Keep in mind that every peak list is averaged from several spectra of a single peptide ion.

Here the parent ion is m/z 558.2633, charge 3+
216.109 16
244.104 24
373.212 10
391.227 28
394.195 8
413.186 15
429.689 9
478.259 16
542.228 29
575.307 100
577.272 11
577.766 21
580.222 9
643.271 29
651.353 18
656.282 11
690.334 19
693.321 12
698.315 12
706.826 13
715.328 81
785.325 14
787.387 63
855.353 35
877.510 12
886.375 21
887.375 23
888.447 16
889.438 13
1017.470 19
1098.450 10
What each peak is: a2 = 216.11, b2 = 244.10, y3-H2O = 373.21, y3 = 391.23, y7²⁺ = 394.20, int FQH = 413.19, y4 = 478.26, int FQHE = 542.23, y5 = 575.31, y10²⁺ = 577.77, b5 = 656.28, y6 = 690.33, y12-NH3²⁺ = 706.83, y12²⁺ = 715.33, b6 = 785.33, y7 = 787.39, b7 = 886.38, b7 iso1 = 887.38, y9 = 1017.47, b9 = 1098.45
Peptide: GWFQHETPDPSPFK (confident)
Modified residues: none | Formula: C79H105N19O22 | Calculated monoisotopic mass: 1671.7682 Da | Bond coverage: 9 of 13

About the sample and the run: Sampled organism(s): Zea mays. Fragment ions were generated by CID.